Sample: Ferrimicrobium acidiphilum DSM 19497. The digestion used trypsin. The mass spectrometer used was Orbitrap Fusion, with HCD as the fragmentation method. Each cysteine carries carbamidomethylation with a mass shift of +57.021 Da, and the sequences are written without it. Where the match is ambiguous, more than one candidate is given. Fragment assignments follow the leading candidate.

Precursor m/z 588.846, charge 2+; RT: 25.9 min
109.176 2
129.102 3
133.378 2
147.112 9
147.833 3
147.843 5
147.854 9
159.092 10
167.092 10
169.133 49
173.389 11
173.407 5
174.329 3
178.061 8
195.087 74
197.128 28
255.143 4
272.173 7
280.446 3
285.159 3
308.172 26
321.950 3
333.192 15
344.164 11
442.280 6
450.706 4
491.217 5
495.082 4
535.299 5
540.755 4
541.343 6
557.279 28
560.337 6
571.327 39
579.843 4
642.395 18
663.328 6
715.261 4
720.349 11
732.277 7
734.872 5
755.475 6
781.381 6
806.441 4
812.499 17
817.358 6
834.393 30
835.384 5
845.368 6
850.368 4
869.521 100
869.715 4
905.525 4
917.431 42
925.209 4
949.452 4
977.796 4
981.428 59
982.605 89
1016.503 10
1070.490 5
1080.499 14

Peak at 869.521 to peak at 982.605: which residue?
The difference is 113.084, which corresponds to leucine or isoleucine (L/I), residue mass 113.084.

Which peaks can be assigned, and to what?
167.09 -> a_2; 169.13 -> internal VP-CO; 195.09 -> b_2; 197.13 -> internal VP; 255.14 -> y_2-NH3; 272.17 -> y_2; 308.17 -> b_3; 442.28 -> y_4; 535.30 -> b_6; 541.34 -> y_5; 560.34 -> y_11(2+); 579.84 -> parent-H2O(2+); 642.40 -> y_6; 755.48 -> y_7; 806.44 -> b_9; 812.50 -> y_8; 869.52 -> y_9; 905.53 -> b_10; 982.61 -> y_10

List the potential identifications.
{"GHLGGLTVAVPR": 0.99}

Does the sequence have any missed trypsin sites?
None.

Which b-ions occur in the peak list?
b2, b3, b6, b9 and b10.

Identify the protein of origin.
Putative GTPase (FEAC_06530, A0A0D8FX37), residues 121 to 132.